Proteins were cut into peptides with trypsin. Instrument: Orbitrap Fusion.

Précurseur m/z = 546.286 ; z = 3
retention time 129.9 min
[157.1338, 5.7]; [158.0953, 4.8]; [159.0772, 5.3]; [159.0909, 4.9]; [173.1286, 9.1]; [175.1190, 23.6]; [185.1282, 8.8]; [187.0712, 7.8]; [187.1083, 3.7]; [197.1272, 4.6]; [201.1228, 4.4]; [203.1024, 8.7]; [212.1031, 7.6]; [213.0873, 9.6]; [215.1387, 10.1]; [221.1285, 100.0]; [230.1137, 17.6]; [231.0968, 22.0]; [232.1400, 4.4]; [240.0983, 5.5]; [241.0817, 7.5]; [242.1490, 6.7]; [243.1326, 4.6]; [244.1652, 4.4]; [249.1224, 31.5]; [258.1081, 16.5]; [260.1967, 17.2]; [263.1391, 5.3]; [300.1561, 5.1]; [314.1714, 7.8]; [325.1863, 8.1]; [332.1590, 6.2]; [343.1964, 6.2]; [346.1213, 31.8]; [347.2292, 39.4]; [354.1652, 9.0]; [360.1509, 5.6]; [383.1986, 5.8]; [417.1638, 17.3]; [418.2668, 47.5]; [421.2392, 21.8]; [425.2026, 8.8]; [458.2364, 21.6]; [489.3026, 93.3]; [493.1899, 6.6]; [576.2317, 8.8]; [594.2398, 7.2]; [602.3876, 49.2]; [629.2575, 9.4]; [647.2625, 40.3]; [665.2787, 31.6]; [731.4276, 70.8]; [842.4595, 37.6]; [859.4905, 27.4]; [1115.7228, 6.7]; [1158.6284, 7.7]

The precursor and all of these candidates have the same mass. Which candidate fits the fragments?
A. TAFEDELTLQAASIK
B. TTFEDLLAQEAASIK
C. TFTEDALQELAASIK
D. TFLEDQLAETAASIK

C, peptide TFTEDALQELAASIK. Matched fragment ions of the b and y series: 4 for A, 7 for B, 11 for C and 5 for D.

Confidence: 99%
Assignments:
m/z 157.13: AL-28 internal
m/z 159.08: AS internal
m/z 185.13: AL internal
m/z 187.07: DA internal
m/z 201.12: y4-17^2
m/z 203.10: TE-28 internal
m/z 212.10: AAS-18 internal
m/z 213.09: TE-18 internal
m/z 215.14: EL-28 internal
m/z 221.13: a2
m/z 230.11: AAS internal
m/z 231.10: TE internal
m/z 240.10: QE-18 internal
m/z 242.15: LQ internal
m/z 243.13: EL internal
m/z 249.12: b2
m/z 258.11: QE internal
m/z 260.20: y2
m/z 300.16: DAL internal
m/z 314.17: ELA internal
m/z 332.16: b3-18
m/z 343.20: LAAS internal
m/z 346.12: TED internal
m/z 347.23: y3
m/z 417.16: TEDA internal
m/z 418.27: y4
m/z 421.24: y8-18^2
m/z 489.30: y5
m/z 493.19: FTED internal
m/z 576.23: b5-18
m/z 594.24: b5
m/z 602.39: y6
m/z 647.26: b6-18
m/z 665.28: b6
m/z 731.43: y7
m/z 842.46: y8-17
m/z 859.49: y8
m/z 1158.63: y11